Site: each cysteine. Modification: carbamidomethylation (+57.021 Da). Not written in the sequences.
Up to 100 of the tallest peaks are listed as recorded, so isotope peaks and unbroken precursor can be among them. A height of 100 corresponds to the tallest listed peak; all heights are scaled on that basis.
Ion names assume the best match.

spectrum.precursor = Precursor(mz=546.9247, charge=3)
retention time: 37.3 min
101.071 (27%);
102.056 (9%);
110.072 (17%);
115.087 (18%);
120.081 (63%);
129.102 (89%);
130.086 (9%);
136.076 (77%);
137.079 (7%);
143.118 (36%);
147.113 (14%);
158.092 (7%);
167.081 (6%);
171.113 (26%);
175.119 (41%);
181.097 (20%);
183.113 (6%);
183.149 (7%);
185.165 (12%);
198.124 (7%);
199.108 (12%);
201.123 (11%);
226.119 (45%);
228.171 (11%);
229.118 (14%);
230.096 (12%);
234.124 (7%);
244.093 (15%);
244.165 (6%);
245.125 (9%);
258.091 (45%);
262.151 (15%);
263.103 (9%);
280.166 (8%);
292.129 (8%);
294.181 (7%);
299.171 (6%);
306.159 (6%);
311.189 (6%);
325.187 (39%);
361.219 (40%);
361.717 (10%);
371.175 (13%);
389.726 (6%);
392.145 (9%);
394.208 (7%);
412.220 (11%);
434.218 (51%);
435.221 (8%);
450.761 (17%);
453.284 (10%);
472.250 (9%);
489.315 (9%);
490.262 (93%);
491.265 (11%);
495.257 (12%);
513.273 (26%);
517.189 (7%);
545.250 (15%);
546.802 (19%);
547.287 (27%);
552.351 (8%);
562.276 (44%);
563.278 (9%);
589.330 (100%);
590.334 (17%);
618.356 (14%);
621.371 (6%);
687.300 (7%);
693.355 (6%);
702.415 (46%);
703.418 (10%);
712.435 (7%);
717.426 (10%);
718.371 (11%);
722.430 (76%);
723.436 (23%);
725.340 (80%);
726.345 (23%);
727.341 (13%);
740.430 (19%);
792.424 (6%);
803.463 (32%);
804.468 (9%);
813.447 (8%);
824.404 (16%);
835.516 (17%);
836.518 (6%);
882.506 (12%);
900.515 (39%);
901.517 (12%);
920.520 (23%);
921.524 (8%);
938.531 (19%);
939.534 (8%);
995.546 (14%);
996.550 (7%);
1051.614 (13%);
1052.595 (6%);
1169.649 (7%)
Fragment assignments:
y1: 175.12
y2: 306.16
y4: 434.22
y5: 562.28
y6: 725.34
y7: 824.40
b2: 171.11
b3: 299.17
b7: 687.30
y1-NH3: 158.09
y5-NH3: 545.25
a2: 143.12
imm. Q: 101.07
imm. Y: 136.08
imm. Y isotope: 137.08
y4 isotope: 435.22
y5 isotope: 563.28
y6 isotope: 726.35
Sequence: GLQDSADQVYQGAMR, near certain, 99%
Chemical formula: C67H107N21O25S
Calculated mass: 1637.7468 Da
Mass error: +3.4 ppm
Share of listed intensity explained: 24%
Bond coverage: 9 of 14
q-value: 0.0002
Neutral mass: 1637.752 Da
Residues whose order the peaks leave open: G1-L2, D4-D7, G12-A13
Probably mixed in: KVPQVSTPTLVEVSR, charge 3, m/z 547.32; its peaks: b2 228.17, y2 262.15, y3 361.22, b4 453.28, y4 490.26, b5 552.35, y5 589.33, y6 702.42, b7 740.43, y7 803.46, y8 900.52, b9 938.53, b10 1051.61

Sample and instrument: Cleavage enzyme: trypsin. Instrument: Q Exactive HF-X.